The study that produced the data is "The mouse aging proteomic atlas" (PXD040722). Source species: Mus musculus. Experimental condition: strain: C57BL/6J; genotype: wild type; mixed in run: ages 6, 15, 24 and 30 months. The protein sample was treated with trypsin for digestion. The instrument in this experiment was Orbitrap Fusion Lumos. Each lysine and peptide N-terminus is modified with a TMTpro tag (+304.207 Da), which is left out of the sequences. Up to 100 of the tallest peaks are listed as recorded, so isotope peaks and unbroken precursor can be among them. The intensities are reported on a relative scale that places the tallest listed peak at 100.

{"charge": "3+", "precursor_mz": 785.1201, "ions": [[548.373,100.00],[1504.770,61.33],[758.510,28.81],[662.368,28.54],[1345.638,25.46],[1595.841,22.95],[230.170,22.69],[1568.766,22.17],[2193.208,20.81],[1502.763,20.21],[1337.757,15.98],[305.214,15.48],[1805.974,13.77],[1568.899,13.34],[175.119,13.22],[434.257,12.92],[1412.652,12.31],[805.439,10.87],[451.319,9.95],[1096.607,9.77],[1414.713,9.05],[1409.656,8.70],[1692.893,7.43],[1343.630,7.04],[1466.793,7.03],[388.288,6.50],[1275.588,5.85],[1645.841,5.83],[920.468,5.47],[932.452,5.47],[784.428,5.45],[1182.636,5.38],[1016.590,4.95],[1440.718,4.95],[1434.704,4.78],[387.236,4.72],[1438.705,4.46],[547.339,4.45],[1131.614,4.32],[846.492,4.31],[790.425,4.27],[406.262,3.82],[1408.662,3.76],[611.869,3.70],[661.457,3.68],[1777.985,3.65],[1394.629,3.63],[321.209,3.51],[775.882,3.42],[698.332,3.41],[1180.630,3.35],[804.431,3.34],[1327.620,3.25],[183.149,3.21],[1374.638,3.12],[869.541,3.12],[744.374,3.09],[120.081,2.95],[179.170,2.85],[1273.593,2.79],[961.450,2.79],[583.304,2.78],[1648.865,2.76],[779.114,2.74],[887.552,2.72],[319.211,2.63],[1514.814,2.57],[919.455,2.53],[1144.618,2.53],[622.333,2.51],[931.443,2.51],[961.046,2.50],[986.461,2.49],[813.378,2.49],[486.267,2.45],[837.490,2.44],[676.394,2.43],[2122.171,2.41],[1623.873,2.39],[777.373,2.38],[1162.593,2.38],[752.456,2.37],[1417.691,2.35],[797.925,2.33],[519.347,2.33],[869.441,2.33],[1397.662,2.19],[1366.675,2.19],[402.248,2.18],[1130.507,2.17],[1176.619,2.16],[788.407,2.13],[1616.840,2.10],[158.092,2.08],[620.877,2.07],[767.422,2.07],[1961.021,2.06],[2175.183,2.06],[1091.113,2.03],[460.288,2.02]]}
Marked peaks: 548.373 (y2); 758.510 (y4); 662.368 (b3); 1595.841 (b8); 1337.757 (b6); 305.214 (intact tag); 1805.974 (b10); 434.257 (b1); 805.439 (int. QKDE); 451.319 (y1); 1692.893 (b9); 1466.793 (b7); 1016.590 (y6); 547.339 (b2); 1131.614 (y7); 846.492 (y9^2); 790.425 (b4); 406.262 (a1); 611.869 (b5^2); 661.457 (y3); 1777.985 (a10); 869.541 (y5-18); 779.114 (precursor-18^3); 887.552 (y5); 837.490 (y9-18^2); 676.394 (int. DQK); 519.347 (a2)
Candidates, best first: {"ELDQKDEEPLPK": "99%"}
Elemental formula: C86[13C]21H176N18[15N]6O33 | Monoisotopic mass: 2352.3358 Da | Explained intensity: 43% | Cleavages seen: 11 of 11 | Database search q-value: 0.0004 | Protein: Monocarboxylate transporter 12 (Slc16a12, Q8BGC3) | Protein positions: 467-478 | Taxon: Mus musculus | Stretches of unproven order: none